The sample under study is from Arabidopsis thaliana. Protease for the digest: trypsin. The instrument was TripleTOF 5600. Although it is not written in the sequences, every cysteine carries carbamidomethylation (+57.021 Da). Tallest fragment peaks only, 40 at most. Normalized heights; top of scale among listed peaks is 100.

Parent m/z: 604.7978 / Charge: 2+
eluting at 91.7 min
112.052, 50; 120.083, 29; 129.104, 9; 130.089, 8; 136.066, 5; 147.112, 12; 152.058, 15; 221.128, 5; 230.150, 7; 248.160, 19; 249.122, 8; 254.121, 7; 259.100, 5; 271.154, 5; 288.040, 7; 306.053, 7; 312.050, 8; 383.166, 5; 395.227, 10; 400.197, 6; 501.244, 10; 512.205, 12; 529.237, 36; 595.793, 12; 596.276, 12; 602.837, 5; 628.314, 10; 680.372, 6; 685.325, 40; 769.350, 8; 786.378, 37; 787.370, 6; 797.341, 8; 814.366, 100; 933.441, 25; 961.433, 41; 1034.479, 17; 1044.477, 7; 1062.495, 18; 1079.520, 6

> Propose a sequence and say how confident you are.
NREEVGEFTK (99%)

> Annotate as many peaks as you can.
120.083 -> F immonium, 129.104 -> y1-H2O, 147.112 -> y1, 221.128 -> int. FT-CO, 230.150 -> y2-H2O, 248.160 -> y2, 249.122 -> int. FT, 254.121 -> b2-NH3, 271.154 -> b2, 383.166 -> b3-NH3, 395.227 -> y3, 400.197 -> b3, 501.244 -> a4, 512.205 -> b4-NH3, 529.237 -> b4, 595.793 -> precursor-H2O 2+, 596.276 -> precursor-NH3 2+, 628.314 -> b5, 680.372 -> y6, 685.325 -> b6, 786.378 -> a7, 797.341 -> b7-NH3, 814.366 -> b7, 933.441 -> a8, 961.433 -> b8, 1044.477 -> b9-H2O, 1062.495 -> b9